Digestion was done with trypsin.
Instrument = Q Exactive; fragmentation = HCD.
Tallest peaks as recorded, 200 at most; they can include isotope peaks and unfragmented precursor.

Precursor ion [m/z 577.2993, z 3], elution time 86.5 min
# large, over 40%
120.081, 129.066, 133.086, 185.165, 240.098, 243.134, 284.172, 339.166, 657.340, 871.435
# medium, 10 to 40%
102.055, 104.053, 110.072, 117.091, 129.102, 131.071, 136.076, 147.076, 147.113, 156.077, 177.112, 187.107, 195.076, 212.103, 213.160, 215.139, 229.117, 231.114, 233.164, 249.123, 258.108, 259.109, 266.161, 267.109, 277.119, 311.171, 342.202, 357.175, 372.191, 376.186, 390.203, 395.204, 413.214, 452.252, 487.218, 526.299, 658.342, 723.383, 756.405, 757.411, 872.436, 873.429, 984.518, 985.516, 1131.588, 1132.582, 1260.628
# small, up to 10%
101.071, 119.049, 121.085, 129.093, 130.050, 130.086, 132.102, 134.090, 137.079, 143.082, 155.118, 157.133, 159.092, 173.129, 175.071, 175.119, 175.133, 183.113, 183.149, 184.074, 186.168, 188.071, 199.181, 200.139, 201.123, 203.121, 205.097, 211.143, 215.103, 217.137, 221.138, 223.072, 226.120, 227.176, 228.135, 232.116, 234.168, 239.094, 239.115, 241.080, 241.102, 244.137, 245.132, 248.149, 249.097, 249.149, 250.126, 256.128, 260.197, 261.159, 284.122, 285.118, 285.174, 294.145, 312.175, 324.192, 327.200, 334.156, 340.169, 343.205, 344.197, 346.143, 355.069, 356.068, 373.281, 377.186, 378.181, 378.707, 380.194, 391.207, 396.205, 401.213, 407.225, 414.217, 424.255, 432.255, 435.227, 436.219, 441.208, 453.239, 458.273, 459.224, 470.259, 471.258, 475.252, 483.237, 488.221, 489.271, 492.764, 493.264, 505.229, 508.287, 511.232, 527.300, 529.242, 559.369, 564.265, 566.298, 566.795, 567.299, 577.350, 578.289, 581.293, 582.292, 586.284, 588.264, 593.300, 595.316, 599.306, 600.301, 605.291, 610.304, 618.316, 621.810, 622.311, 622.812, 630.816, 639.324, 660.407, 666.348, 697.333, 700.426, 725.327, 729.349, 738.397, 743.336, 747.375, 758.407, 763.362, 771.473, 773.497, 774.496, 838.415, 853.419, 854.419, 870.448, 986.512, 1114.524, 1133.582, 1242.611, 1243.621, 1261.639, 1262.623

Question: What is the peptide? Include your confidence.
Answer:
  EQVIEFLDVMLEHK (99%)

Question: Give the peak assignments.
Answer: 147.11: y1, 284.17: y2, 413.21: y3, 526.30: y4, 657.34: y5, 756.41: y6, 378.71: y6²⁺, 871.44: y7, 436.22: y7²⁺, 984.52: y8, 492.76: y8²⁺, 1131.59: y9, 566.30: y9²⁺, 1260.63: y10, 630.82: y10²⁺, 258.11: b2, 357.18: b3, 470.26: b4, 599.31: b5, 129.10: y1-H2O, 130.09: y1-NH3, 266.16: y2-H2O, 395.20: y3-H2O, 508.29: y4-H2O, 639.32: y5-H2O, 738.40: y6-H2O, 853.42: y7-H2O, 1242.61: y10-H2O, 621.81: y10-H2O²⁺, 240.10: b2-H2O, 241.08: b2-NH3, 339.17: b3-H2O, 452.25: b4-H2O, 453.24: b4-NH3, 581.29: b5-H2O, 729.35: b6-NH3, 102.06: a1, 185.17: internal VI-CO, 187.11: internal DV-CO, 200.14: internal QV-CO, 201.12: internal LD-CO, 203.12: internal VM-CO, 213.16: internal VI, 215.10: internal DV, 215.14: internal IE-CO, 217.14: internal ML-CO, 228.14: internal QV, 229.12: internal LD, 231.11: internal VM, 233.16: internal FL-CO, 239.12: internal EH-CO, 243.13: internal IE, 245.13: internal ML, 249.10: internal EH-H2O, 249.12: internal EF-CO, 259.11: internal EF-H2O, 261.16: internal FL, 267.11: internal EH, 277.12: internal EF, 324.19: internal VIE-H2O, 342.20: internal VIE, 344.20: internal VML, 346.14: internal DVM, 372.19: internal IEF-H2O, 376.19: internal FLD, 380.19: internal LEH, 390.20: internal IEF, 459.22: internal LDVM, 475.25: internal FLDV, 489.27: internal VIEF, 505.23: internal EFLD, 511.23: internal MLEH, 101.07: imm(Q), 104.05: imm(M), 110.07: imm(H), 120.08: imm(F), 121.09: imm(F) 13C, 186.17: internal VI-CO 13C, 232.12: internal VM 13C, 234.17: internal FL-CO 13C, 241.10: b2-H2O 13C, 244.14: internal IE 13C, 250.13: internal EF-CO 13C, 285.17: y2 13C, 340.17: b3-H2O 13C, 343.21: internal VIE 13C, 377.19: internal FLD 13C, 391.21: internal IEF 13C, 396.21: y3-H2O 13C, 414.22: y3 13C, 493.26: y8²⁺ 13C, 527.30: y4 13C, 566.80: y9²⁺ 13C, 567.30: y9²⁺ 13C2, 582.29: b5-H2O 13C, 622.31: y10-H2O²⁺ 13C, 622.81: y10-H2O²⁺ 13C2, 658.34: y5 13C, 757.41: y6 13C, 854.42: y7-H2O 13C, 872.44: y7 13C, 985.52: y8 13C, 986.51: y8 13C2, 1132.58: y9 13C, 1133.58: y9 13C2, 1243.62: y10-H2O 13C, 1261.64: y10 13C

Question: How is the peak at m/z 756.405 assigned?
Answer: You are looking at y6 at m/z 756.405, which corresponds to the last 6 residues (VMLEHK), charge 1+.

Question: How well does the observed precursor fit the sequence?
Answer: Calculated m/z 577.2992 implies an error of +0.2 ppm.